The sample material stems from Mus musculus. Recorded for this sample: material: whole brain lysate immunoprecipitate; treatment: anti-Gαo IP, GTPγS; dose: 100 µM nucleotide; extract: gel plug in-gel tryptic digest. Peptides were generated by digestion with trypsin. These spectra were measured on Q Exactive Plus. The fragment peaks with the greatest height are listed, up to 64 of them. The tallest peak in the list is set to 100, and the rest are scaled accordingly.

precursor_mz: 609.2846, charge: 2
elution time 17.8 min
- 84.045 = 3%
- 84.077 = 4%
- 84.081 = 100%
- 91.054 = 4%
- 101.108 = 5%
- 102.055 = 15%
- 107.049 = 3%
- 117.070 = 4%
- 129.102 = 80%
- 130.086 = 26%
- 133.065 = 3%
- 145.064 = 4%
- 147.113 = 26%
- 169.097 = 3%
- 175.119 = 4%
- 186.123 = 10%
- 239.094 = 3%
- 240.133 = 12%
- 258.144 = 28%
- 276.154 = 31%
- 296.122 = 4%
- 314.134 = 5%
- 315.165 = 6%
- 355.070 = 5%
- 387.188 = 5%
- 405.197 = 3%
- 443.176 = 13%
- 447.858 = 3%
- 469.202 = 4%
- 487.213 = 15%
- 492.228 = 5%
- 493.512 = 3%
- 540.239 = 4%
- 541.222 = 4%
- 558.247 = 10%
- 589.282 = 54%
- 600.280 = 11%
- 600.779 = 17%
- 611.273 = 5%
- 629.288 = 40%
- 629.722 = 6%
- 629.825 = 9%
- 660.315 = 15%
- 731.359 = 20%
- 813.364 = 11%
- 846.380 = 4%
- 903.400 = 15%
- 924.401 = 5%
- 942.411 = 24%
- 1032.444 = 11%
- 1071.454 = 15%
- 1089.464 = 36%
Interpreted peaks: 84.081 -> imm(K-17); 129.102 -> y_1-18; 589.282 -> y_5; 629.288 -> b_7; 1089.464 -> y_11; 276.154 -> y_2; 258.144 -> y_2-18; 130.086 -> y_1-17; 147.113 -> y_1; 942.411 -> b_10; 731.359 -> y_7; 487.213 -> b_5; 660.315 -> y_6; 903.400 -> y_9; 1071.454 -> b_11; 102.055 -> imm(E); 443.176 -> internal PSEE; 240.133 -> internal AAP; 813.364 -> b_9; 600.280 -> p-18^2; 1032.444 -> y_10; 186.123 -> b_2; 558.247 -> b_6; 315.165 -> b_3; 924.401 -> b_10-18; 492.228 -> y_4; 387.188 -> y_3-18; 314.134 -> internal PSE; 101.108 -> a_1; 611.273 -> b_7-18; 296.122 -> internal PSE-18; 541.222 -> b_6-17; 846.380 -> y_8; 469.202 -> b_5-18; 540.239 -> b_6-18; 405.197 -> y_3; 84.045 -> imm(E-18); 169.097 -> b_2-17
First choice: KGEGDAAPSEEK
How sure: very strong
Chemical formula: C49H80N14O22; Theoretical neutral mass: 1216.5572 Da; Protein match: Neuromodulin (Gap43, P06837); Species: Mus musculus; Measured neutral mass: 1216.555 Da